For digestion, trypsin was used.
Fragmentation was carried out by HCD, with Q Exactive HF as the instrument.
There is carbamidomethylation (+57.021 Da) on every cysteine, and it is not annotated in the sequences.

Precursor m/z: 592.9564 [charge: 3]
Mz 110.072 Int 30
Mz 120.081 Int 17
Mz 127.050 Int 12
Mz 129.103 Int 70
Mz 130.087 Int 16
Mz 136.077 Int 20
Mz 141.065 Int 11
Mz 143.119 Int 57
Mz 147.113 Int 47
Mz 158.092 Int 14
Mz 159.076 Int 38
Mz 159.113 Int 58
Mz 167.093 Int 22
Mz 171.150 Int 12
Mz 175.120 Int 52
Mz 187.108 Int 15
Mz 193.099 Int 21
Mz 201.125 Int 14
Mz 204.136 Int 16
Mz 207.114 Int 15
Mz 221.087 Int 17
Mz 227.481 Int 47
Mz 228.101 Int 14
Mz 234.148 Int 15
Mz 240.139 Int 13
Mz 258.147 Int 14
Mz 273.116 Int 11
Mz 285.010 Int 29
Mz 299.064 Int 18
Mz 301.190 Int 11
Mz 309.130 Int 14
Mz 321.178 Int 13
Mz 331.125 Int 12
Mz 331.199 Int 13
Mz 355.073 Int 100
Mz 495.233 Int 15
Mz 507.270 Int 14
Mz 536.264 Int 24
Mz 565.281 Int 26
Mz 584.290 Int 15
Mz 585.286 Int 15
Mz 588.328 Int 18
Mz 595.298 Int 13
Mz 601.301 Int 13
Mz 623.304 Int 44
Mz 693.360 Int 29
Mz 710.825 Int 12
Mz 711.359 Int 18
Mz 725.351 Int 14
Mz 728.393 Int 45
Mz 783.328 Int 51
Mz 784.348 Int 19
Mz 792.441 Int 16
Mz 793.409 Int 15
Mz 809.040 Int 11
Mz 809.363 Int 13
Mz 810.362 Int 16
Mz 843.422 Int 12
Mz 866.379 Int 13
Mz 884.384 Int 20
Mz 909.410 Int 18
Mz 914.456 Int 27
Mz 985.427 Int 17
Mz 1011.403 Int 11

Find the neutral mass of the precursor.
1775.847 Da, i.e. (m/z − 1.00728) × 3.

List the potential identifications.
SVNGHVVVTTCSTNSSK, 99%

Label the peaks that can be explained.
147.113 is y1, 234.148 is y2, 321.178 is y3, 536.264 is y5, 623.304 is y6, 783.328 is y7, 884.384 is y8, 985.427 is y9, 187.108 is b2, 495.233 is b5, 693.360 is b7, 792.441 is b8, 129.103 is y1-H2O, 130.087 is y1-NH3, 866.379 is y8-H2O, 159.113 is a2, 309.130 is internal NGH, 110.072 is immonium H

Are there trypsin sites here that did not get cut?
No missed sites.